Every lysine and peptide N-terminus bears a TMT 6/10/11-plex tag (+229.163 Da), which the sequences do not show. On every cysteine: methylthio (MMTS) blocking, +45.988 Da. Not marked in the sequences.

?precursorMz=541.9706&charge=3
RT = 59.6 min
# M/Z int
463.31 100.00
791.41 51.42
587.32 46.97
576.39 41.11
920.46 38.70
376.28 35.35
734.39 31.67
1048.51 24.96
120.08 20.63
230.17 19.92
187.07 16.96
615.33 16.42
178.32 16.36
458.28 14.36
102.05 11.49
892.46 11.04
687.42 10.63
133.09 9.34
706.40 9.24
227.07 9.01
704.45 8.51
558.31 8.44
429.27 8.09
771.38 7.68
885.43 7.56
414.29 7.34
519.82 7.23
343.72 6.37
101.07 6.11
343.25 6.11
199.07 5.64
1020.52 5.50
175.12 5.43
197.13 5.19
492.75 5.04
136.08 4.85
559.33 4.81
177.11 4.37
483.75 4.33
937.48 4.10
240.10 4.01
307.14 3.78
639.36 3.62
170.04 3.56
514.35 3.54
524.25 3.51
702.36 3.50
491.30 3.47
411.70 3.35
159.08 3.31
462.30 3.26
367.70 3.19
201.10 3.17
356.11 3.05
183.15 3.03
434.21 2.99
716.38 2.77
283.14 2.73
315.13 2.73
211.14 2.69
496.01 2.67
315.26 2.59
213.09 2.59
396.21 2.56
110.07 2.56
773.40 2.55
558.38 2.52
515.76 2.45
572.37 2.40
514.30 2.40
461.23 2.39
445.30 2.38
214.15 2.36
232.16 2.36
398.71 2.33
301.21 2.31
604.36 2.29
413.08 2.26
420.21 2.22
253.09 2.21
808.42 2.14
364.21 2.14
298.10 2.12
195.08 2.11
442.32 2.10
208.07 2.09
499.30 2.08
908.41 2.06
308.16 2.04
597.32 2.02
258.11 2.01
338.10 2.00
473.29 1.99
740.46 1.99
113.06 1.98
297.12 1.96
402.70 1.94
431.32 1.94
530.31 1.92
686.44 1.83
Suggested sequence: LDEFGEQLSK [near certain, 99%]
Modified residues: only the fixed ones
Elemental formula: C67[13C]8H120N14[15N]2O23
Error: -1.3 ppm
Share of listed intensity explained: 68%
Explained peaks:
ion	m/z
Q immonium	101.07
E immonium	102.05
F immonium	120.08
internal GE-CO	159.08
internal GE	187.07
whole tag	230.17
y(2)++	232.16
internal EQ-H2O	240.10
internal EQ	258.11
internal GEQ-H2O	297.12
internal GEQ	315.13
a(1)	315.26
b(1)	343.25
y(4)-H2O++	343.72
y(1)	376.28
y(2)-H2O	445.30
b(2)	458.28
y(2)	463.31
y(3)-H2O	558.38
a(3)	559.33
y(3)	576.39
b(3)	587.32
y(4)-H2O	686.44
y(4)-NH3	687.42
y(4)	704.45
a(4)	706.40
b(4)-H2O	716.38
b(4)	734.39
b(5)-H2O	773.40
b(5)	791.41
a(6)	892.46
b(6)	920.46
a(7)	1020.52
b(7)	1048.51

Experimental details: Organism(s): Mus musculus. Sample details: strain: C57BL/6J; material: quadriceps muscle; extract: TiO2 phosphopeptide enrichment (acetyl-lysine flow-through); sex: female; mixed groups: young, aged, aged + Corylin, pooled reference. Proteolytic enzyme: trypsin. Measured on Orbitrap Fusion Lumos.